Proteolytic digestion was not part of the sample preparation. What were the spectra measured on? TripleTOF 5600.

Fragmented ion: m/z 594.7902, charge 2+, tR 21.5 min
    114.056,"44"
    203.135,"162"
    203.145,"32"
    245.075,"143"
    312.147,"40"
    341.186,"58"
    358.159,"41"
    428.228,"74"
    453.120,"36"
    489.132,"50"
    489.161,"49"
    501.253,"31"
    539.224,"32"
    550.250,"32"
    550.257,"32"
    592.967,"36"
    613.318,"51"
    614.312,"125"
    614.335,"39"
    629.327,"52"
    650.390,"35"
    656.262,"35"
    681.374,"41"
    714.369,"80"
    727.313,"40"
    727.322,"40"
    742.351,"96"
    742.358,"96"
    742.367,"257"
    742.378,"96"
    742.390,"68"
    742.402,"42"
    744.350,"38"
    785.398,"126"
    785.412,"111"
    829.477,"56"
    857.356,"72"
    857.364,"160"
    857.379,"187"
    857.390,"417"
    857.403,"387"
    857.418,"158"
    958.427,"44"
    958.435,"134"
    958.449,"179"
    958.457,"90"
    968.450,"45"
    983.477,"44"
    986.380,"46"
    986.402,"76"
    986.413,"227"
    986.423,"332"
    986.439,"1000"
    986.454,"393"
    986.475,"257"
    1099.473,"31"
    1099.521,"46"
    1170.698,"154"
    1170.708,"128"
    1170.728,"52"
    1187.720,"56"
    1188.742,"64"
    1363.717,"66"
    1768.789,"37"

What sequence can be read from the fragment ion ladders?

Precursor m/z = 594.7902, charge = 2+, neutral mass = 1187.566 Da.

b fragments, read from the N-terminus, starting with one proton (1.007):
b1 114.056: +113.049 = A with the terminal +42.01
b3 341.186: +227.130 = a gap, perhaps A + R, or L/I + N, or Q + V
b4 428.228: +87.042 = S
b5 614.312: +186.084 = W
b6 742.367: +128.055 = Q
b7 857.390: +115.023 = D
b8 986.439: +129.049 = E
b9 1099.521: +113.082 = L/I
Delta (MH+ - H2O - last b): 71.04 = A

Partial sequence: (+42.01)-A<gap 227.130>SWQDELA. L = Leu or Ile.

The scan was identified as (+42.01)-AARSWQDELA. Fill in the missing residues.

227.130 = AR (calculated 227.138)
Calculated mass 1187.557 Da; observed 1187.566 Da.

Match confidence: 0.99
Interpreted peaks: 114.056 [b1], 203.135 [y2], 341.186 [b3], 358.159 [int(DEL)], 428.228 [b4], 501.253 [int(ARSW)], 550.257 [b9++], 614.312 [b5], 714.369 [a6], 742.367 [b6], 857.390 [b7], 958.449 [a8], 968.450 [b8-H2O], 986.439 [b8], 986.475 [y8-H2O], 1099.521 [b9]